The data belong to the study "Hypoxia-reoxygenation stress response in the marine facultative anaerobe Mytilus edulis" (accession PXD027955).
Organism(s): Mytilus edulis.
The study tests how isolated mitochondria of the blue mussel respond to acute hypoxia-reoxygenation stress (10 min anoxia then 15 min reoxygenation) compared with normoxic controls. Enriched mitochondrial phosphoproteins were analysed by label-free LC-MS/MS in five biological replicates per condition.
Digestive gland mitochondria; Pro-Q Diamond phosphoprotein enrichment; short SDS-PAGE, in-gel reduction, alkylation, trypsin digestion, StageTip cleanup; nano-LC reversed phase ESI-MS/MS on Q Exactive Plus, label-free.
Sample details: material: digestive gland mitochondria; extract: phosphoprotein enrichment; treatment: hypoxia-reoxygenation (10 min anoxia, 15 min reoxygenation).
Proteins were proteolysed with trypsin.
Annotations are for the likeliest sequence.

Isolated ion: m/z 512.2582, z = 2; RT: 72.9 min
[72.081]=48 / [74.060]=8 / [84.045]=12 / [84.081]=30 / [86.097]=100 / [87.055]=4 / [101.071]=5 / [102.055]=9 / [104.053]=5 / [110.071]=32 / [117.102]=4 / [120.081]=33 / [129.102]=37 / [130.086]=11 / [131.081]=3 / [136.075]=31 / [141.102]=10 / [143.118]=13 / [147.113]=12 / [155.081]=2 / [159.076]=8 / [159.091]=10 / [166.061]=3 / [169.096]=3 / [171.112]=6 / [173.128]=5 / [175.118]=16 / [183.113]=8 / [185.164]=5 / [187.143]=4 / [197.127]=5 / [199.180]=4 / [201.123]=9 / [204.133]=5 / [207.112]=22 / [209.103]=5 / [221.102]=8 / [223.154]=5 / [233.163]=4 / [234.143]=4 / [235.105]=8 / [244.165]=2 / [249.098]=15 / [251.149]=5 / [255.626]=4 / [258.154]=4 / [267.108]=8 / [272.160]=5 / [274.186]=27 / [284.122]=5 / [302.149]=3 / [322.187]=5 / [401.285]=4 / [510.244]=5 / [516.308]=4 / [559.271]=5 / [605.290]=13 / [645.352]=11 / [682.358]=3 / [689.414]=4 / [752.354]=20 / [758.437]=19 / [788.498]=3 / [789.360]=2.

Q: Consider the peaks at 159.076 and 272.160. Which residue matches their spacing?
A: Here the gap is 113.084, a match for leucine or isoleucine (L/I) with its residue mass of 113.084.

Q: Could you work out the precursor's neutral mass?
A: 1022.502 Da = 2 × (m/z − 1.00728).

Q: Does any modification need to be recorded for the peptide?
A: No, none.

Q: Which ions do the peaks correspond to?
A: 72.081 [V immonium], 74.060 [a1+], 86.097 [L/I immonium], 120.081 [F immonium], 131.081 [a2+], 159.076 [b2+], 175.118 [y1+], 244.165 [a3+], 272.160 [b3+], 274.186 [y2+], 605.290 [y5+], 752.354 [y6+]

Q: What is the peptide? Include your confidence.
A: TGLFTDDVR (0.99)

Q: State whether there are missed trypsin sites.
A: Missed cleavages: none.